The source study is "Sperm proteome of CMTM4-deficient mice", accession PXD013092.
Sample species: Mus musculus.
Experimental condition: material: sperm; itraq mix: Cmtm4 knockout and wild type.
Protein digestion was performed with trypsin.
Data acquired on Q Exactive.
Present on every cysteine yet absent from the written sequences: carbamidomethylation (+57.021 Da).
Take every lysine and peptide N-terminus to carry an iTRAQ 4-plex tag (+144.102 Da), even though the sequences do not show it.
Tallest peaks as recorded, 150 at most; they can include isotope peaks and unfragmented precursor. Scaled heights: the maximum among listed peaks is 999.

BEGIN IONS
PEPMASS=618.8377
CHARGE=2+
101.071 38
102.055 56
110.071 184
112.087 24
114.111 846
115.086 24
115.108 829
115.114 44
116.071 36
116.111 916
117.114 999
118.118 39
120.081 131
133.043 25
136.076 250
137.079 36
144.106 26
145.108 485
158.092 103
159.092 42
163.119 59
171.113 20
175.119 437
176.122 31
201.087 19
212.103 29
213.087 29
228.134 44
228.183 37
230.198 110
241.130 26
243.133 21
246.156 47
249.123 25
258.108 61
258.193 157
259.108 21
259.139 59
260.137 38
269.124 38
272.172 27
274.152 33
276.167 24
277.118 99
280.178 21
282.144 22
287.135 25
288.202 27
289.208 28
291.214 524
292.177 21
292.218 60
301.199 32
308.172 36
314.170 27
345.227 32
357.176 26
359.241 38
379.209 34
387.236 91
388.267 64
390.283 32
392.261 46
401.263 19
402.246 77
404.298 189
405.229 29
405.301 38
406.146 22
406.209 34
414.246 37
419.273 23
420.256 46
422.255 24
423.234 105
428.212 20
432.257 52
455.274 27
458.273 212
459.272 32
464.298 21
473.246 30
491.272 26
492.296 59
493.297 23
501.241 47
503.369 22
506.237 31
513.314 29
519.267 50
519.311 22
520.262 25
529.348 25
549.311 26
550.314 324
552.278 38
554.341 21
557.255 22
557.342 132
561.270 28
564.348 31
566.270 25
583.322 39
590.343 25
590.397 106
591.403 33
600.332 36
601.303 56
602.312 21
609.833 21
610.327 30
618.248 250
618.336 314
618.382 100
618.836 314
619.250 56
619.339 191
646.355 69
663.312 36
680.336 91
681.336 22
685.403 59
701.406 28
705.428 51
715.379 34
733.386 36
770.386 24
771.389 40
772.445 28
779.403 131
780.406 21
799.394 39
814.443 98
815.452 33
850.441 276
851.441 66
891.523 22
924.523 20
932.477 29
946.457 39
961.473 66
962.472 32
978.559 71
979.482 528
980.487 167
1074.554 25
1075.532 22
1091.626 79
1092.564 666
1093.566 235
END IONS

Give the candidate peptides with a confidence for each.
IEAVQEFTR
ID confidence: almost certain
Runners-up: none

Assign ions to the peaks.
117.114 tag reporter | 116.111 tag reporter | 114.111 tag reporter | 115.108 tag reporter | 979.482 y8 | 145.108 whole tag | 175.119 y1 | 618.836 p^2 | 850.441 y7 | 458.273 b3 | 619.339 p^2+i | 980.487 y8+i | 258.193 b1 | 557.342 b4 | 779.403 y6 | 120.081 immonium F | 230.198 a1 | 423.234 y3 | 158.092 y1-17 | 814.443 b6 | 680.336 y5 | 387.236 b2 | 851.441 y7+i | 961.473 y8-18 | 685.403 b5 | 259.139 y2-17 | 102.055 immonium E | 115.114 tag reporter | 118.118 tag reporter+i | 101.071 immonium Q | 552.278 y4 | 359.241 a2 | 663.312 y5-17 | 406.209 y3-17 | 815.452 b6+i | 459.272 b3+i | 962.472 y8-18+i | 176.122 y1+i | 610.327 p-17^2 | 405.229 y3-18 | 357.176 VQE internal | 529.348 a4 | 276.167 y2 | 112.087 immonium R-17 | 681.336 y5+i | 780.406 y6+i | 609.833 p-18^2 | 428.212 EAVQ internal

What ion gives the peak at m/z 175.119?
m/z 175.119: y1, the last residue (R), charge 1+.

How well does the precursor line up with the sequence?
Computed m/z 618.8389, giving -1.9 ppm error.

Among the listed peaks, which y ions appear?
y1, y2, y3, y4, y5, y6, y7 and y8.